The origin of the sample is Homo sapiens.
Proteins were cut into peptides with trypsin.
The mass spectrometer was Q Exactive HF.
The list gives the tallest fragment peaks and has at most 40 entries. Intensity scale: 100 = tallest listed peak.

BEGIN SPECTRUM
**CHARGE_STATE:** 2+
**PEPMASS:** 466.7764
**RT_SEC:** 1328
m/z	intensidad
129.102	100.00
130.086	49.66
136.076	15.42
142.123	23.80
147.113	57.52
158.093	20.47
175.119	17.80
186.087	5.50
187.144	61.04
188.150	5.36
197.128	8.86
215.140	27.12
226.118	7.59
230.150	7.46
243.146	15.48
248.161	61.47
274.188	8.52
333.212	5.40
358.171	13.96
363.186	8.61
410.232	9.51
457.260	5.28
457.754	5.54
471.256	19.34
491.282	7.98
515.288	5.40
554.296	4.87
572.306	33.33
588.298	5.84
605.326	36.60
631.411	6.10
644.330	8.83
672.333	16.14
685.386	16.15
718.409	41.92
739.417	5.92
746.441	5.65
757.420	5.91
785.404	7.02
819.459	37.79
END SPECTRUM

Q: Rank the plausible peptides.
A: ITINKDTK (near certain, 99%)

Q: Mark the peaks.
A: y1-H2O at 129.102 | y1-NH3 at 130.086 | y1 at 147.113 | a2 at 187.144 | a2 M+1 at 188.150 | b2-H2O at 197.128 | b2 at 215.140 | y2-H2O at 230.150 | internal NK at 243.146 | y2 at 248.161 | internal NKD at 358.171 | y3 at 363.186 | y7^2 at 410.232 | internal INKD at 471.256 | y4 at 491.282 | y5-NH3 at 588.298 | y5 at 605.326 | b6 at 685.386 | y6 at 718.409 | y7 at 819.459

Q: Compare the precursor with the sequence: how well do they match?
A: The m/z should be 466.7742 in theory, so the error is +4.7 ppm.

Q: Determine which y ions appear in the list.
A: y1, y2, y3, y4, y5, y6 and y7.

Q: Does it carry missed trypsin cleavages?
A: missed=1; after K5.